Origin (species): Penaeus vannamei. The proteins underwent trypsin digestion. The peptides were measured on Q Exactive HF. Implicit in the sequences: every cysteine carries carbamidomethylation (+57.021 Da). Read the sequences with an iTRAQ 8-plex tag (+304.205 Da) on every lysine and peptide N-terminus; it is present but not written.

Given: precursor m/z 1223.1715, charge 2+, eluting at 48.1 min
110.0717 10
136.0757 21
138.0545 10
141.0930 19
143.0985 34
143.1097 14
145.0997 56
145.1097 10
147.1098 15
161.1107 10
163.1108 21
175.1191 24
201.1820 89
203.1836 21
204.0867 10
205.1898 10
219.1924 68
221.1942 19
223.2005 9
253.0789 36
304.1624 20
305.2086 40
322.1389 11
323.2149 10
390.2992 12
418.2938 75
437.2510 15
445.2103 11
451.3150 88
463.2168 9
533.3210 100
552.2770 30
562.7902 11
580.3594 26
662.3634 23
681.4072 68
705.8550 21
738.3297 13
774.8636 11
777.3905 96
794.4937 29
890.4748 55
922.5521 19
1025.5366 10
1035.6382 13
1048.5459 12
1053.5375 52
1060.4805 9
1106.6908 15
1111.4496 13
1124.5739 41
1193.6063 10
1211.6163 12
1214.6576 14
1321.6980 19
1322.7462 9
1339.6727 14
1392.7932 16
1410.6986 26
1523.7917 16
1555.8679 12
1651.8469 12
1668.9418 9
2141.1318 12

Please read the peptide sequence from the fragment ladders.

For precursor m/z 1223.1715 and charge 2+: neutral mass 2444.328 Da.

y series (read from the C-terminus; start 19.018, water plus a proton):
y1 451.3150: +432.2972 = K(+304.21)
y2 580.3594: +129.0444 = E
y3 681.4072: +101.0478 = T
y4 794.4937: +113.0865 = L/I
y5 922.5521: +128.0584 = Q
y6 1035.6382: +113.0861 = L/I
y ion 1392.7932: +357.1550 = a gap that this step does not resolve
y ion 1555.8679: +163.0747 = Y
y ion 1668.9418: +113.0739 = L/I
Beyond the last y ion, up to the whole peptide (MH+): 776.39 = a gap that this step does not resolve

Take a proton (1.007) as the start and read the b series from the N-terminus:
b1 418.2938: +417.2865 = L/I with the terminal +304.21
b2 533.3210: +115.0272 = D
b3 662.3634: +129.0424 = E
b4 777.3905: +115.0271 = D
b5 890.4748: +113.0843 = L/I
b6 1053.5375: +163.0627 = Y
b7 1124.5739: +71.0364 = A
b8 1211.6163: +87.0424 = S
b9 1339.6727: +128.0564 = Q
b10 1410.6986: +71.0259 = A
b11 1523.7917: +113.0931 = L/I
b12 1651.8469: +128.0552 = Q

The spectrum matches IDEDLYASQALQITEK, whose calculated mass is 2444.326 Da. Telling L from I takes more than these masses.

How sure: very high, 99%
Labelled peaks:
* 451.3150 = y1 +K
* 580.3594 = y2 +E
* 681.4072 = y3 +T
* 794.4937 = y4 +I
* 922.5521 = y5 +Q
* 1035.6382 = y6 +L
* 1392.7932 = y10
* 1555.8679 = y11 +Y
* 1668.9418 = y12 +L
* 418.2938 = b1 +I
* 533.3210 = b2 +D
* 662.3634 = b3 +E
* 777.3905 = b4 +D
* 890.4748 = b5 +L
* 1053.5375 = b6 +Y
* 1124.5739 = b7 +A
* 1211.6163 = b8 +S
* 1339.6727 = b9 +Q
* 1410.6986 = b10 +A
* 1523.7917 = b11 +L
* 1651.8469 = b12 +Q
* 1193.6063 = b8-H2O
* 390.2992 = a1
* 1025.5366 = a6
* 1214.6576 = prec-NH3 2+
* 322.1389 = int. YAS
* 463.2168 = int. DLYA
* 136.0757 = imm. Y